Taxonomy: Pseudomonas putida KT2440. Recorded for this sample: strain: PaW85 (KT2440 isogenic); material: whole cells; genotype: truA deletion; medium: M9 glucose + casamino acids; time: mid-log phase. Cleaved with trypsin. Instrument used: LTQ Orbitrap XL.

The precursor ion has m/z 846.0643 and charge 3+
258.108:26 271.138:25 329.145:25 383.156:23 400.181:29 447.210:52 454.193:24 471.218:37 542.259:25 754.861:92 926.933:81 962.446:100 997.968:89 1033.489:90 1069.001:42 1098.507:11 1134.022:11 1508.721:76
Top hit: AAQEAAAASQEPALEAADEHKPHHG
Estimated confidence: strong, 90%
Mods: none; Matched intensity: 99%; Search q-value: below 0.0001; From protein: Ribonuclease E (rne, Q88LM4); Taxon: Pseudomonas putida; Observed mass: 2535.171 Da
Annotated peaks:
  447.21 y_4
  1098.51 y_10
  1508.72 y_14
  754.86 y_14++
  926.93 y_17++
  962.45 y_18++
  997.97 y_19++
  1033.49 y_20++
  1069.00 y_21++
  271.14 b_3
  400.18 b_4
  471.22 b_5
  542.26 b_6
  383.16 b_4-NH3
  454.19 b_5-NH3
  258.11 int(QE)
  329.15 int(AQE)